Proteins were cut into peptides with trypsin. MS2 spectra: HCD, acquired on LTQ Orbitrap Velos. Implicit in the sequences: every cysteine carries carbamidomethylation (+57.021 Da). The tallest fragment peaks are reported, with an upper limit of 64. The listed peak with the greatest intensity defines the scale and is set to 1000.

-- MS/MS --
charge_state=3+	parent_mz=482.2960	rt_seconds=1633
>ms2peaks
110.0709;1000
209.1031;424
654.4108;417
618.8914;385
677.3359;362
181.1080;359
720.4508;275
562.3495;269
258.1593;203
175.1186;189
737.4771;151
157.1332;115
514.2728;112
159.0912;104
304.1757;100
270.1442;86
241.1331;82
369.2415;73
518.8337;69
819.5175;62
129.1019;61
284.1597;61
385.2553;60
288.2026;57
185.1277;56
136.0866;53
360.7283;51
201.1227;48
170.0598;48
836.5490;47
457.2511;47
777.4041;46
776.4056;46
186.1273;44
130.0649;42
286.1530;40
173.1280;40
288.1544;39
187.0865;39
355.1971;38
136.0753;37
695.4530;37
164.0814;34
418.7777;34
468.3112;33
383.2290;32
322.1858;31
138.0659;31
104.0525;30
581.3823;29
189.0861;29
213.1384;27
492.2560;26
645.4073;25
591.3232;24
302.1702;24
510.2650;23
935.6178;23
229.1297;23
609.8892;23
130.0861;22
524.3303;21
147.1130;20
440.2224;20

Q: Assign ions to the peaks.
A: 175.12 (y1+) | 288.20 (y2+) | 385.26 (y3+) | 737.48 (y6+) | 369.24 (y6++) | 836.55 (y7+) | 418.78 (y7++) | 935.62 (y8+) | 468.31 (y8++) | 518.83 (y9++) | 562.35 (y10++) | 618.89 (y11++) | 654.41 (y12++) | 209.10 (b2+) | 322.19 (b3+) | 510.27 (b5+) | 524.33 (y4-NH3+) | 720.45 (y6-NH3+) | 360.73 (y6-NH3++) | 819.52 (y7-NH3+) | 609.89 (y11-H2O++) | 645.41 (y12-H2O++) | 304.18 (b3-H2O+) | 492.26 (b5-H2O+) | 591.32 (b6-H2O+) | 181.11 (a2+) | 157.13 (internal AI-CO) | 173.13 (internal IS-CO) | 185.13 (internal AI) | 189.09 (internal ST) | 201.12 (internal IS) | 270.14 (internal STV-H2O) | 284.16 (internal IST-H2O) | 288.15 (internal STV) | 302.17 (internal IST) | 110.07 (immonium H)

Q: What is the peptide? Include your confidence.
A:
1. HAISTVVPVRPIR	almost certain, 99%